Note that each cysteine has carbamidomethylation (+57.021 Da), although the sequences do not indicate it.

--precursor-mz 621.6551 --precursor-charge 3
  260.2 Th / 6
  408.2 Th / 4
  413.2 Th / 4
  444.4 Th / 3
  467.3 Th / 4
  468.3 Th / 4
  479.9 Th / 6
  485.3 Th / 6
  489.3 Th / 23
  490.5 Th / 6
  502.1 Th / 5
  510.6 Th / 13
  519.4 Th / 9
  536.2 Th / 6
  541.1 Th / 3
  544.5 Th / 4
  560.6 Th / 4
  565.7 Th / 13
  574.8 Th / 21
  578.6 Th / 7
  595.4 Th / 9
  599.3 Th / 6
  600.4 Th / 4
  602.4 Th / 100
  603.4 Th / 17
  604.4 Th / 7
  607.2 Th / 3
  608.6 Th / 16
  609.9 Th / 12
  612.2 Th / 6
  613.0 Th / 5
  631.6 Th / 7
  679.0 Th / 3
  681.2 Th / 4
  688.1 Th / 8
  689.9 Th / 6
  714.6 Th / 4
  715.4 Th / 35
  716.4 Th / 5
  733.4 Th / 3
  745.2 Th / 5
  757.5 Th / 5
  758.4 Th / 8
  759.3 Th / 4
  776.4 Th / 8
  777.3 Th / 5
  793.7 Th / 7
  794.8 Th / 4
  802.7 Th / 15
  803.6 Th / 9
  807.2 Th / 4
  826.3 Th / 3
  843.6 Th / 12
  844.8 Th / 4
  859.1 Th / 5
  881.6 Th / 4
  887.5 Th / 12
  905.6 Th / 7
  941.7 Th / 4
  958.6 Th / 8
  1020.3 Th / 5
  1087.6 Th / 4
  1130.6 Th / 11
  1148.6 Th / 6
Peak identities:
* 260.2 = y2
* 489.3 = y4
* 602.4 = y5
* 715.4 = y6
* 843.6 = y7
* 958.6 = y8
* 479.9 = y8²⁺
* 1087.6 = y9
* 544.5 = y9²⁺
* 689.9 = y11²⁺
* 485.3 = b4
* 776.4 = b6
* 905.6 = b7
* 510.6 = b8²⁺
* 1148.6 = b9
* 574.8 = b9²⁺
* 631.6 = b10²⁺
* 688.1 = b11²⁺
* 802.7 = b13²⁺
* 468.3 = b4-NH3
* 595.4 = b5-H2O
* 758.4 = b6-H2O
* 887.5 = b7-H2O
* 1130.6 = b9-H2O
* 565.7 = b9-H2O²⁺
* 490.5 = y4 iso1
* 603.4 = y5 iso1
* 716.4 = y6 iso1
* 759.3 = b6-H2O iso1
* 777.3 = b6 iso1
* 844.8 = y7 iso1
Top candidate: EKVQQYEDQIINDLK
Est. probability: 0.99
Share of listed intensity explained: 68%
Bonds covered: 8 of 14
Species: Staphylococcus aureus
Stretches of unproven order: E1-Q4, Q5-Y6, N12-D13, L14-K15

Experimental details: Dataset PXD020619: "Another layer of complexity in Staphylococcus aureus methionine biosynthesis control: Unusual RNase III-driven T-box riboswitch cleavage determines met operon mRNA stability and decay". Organism of origin: Staphylococcus aureus subsp. aureus str. Newman. Enzyme: trypsin. Tandem mass spectra were obtained by CID. Fragments were measured at unit resolution, so match them within 0.5 m/z.